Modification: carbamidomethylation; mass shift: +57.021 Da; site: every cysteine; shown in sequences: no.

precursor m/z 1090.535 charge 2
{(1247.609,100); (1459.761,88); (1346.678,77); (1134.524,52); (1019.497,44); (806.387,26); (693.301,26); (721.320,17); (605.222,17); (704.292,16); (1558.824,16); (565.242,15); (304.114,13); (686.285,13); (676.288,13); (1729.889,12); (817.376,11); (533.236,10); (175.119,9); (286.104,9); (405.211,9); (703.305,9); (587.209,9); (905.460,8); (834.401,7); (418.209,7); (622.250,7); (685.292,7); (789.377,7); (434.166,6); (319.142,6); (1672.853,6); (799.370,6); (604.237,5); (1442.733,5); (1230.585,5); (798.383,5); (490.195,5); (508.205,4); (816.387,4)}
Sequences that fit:
1. STDFGNVLVLDNVIQCTER, very high
PTMs: only the fixed ones
Elemental formula: C92H150N26O33S
Monoisotopic mass: 2179.0579 Da
Share of listed intensity explained: 89%
Bond coverage: 15 of 18
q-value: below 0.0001
Precursor neutral mass: 2179.055 Da
Identified fragments:
y1	175.119
y3	405.211
y4	565.242
y5	693.301
y6	806.387
y7	905.460
y8	1019.497
y9	1134.524
y10	1247.609
y11	1346.678
y12	1459.761
y13	1558.824
y15	1729.889
b3	304.114
b5	508.205
b6	622.250
b7	721.320
b8	834.401
y10-NH3	1230.585
y12-NH3	1442.733
b3-H2O	286.104
b5-H2O	490.195
b6-H2O	604.237
b6-NH3	605.222
b7-H2O	703.305
b7-NH3	704.292
b8-H2O	816.387
b8-NH3	817.376
int. FGN	319.142
int. FGNV	418.209
int. DFGN	434.166

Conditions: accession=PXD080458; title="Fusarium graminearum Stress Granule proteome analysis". Species: Fusarium graminearum. Stress granule-enriched fraction separated by SDS-PAGE; bands excised and trypsin digested; EASY-nLC-1000 with PepMap C18, 90 min gradient; Q Exactive, positive mode, data-dependent top-10 HCD. Sample conditions: extract: stress granule-enriched fraction. The enzyme used for digestion was trypsin. Acquired on Q Exactive.